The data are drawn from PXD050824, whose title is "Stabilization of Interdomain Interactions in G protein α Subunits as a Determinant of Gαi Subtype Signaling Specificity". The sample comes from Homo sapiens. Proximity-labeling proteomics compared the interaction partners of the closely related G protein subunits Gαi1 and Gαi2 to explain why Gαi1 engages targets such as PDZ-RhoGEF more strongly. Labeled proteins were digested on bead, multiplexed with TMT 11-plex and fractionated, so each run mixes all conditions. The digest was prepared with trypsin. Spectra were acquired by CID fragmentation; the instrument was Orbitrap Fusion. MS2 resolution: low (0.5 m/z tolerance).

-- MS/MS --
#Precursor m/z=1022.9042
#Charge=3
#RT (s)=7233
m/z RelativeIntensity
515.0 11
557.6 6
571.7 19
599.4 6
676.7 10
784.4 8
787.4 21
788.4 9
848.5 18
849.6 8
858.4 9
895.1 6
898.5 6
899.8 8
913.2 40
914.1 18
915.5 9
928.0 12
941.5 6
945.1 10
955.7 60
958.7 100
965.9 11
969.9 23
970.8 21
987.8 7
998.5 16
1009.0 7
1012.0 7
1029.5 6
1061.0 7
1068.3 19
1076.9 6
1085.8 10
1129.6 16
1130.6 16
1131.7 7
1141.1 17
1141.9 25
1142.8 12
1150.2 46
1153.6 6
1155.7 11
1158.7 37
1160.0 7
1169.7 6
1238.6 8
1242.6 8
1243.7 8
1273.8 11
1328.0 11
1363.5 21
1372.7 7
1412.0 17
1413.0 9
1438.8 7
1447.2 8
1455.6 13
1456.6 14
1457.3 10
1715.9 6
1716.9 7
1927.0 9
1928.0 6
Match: (+229.16)-IAAGEK(+229.16)IPLSQEEITLQGHAFEAR
Posterior probability: 99%
Next best: none
Modified residues: a TMT 6/10/11-plex tag on the N-terminus and a TMT 6/10/11-plex tag on K6; Calculated mass: 3065.6915 Da; Intensity explained: 33%; Bond coverage: 13 of 23; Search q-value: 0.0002; From protein: Methylcrotonoyl-CoA carboxylase subunit alpha, mitochondrial (MCCC1, Q96RQ3); Observed mass: 3065.691 Da; Stretches of unproven order: I1-I7, T15-L16, H19-E22
Peaks accounted for:
913.2 b13++
1141.9 b7
969.9 b14++
787.4 y7
571.7 b7++
848.5 b12++
1141.1 b17++
1129.6 y10
1142.8 b7 13C
515.0 b6++ or y9++
676.7 b9++
858.4 y15++
788.4 y7 13C
915.5 y8
784.4 b11++
1447.2 b23++
1242.6 y11
1238.6 b8
1716.9 y15 13C
1438.8 b10
1076.9 b16++
1169.7 b18++
1715.9 y15
941.5 b22+++